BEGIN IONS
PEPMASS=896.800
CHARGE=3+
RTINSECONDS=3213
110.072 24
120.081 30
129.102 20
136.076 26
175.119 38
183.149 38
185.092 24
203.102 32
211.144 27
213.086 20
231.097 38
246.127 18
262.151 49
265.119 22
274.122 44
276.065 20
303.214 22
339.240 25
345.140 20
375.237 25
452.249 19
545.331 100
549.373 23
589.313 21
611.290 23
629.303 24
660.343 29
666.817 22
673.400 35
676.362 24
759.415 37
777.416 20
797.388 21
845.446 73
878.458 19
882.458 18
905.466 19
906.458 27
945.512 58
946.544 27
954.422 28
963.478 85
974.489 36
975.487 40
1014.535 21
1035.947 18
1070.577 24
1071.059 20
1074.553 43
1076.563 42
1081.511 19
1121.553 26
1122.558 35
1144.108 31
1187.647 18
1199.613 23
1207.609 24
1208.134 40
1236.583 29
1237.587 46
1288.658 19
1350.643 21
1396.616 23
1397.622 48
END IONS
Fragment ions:
mz,ion
452.249,y(4)
589.313,y(5)
660.343,y(6)
759.415,y(7)
945.512,y(9)
1074.553,y(10)
1187.647,y(11)
1070.577,y(20)^2
1144.108,y(21)^2
1208.134,y(22)^2
274.122,b(2)
905.466,b(7)
129.102,y(1)-H2O
1199.613,y(22)-NH3^2
246.127,a(2)
110.072,imm(H)
120.081,imm(F)
Best hit: IC(cam)QFLSRPLGEEALESVVAHSAFK - 90%
PTMs: carbamidomethylation on C2; Calculated monoisotopic mass: 2687.3741 Da; Intensity explained: 26%; Bond coverage: 11 of 23; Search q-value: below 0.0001; Species: Bos taurus
Likely interfering peptide: ETPLKPIPVEALC(cam)DFEGDQGLISR, 3+, precursor 895.45. Ions: y(1) 175.119, b(2) 231.097, y(2) 262.151, y(3) 375.237, y(6) 673.400, y(8) 845.446, y(9) 974.489, y(10) 1121.553, y(11) 1236.583, y(12) 1396.616

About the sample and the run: The sample was sourced from Bos taurus. Conditions of this sample: strain: Holstein; material: rumen epithelium. Digestion protease: trypsin. Note that the data were acquired on Q Exactive HF with HCD fragmentation.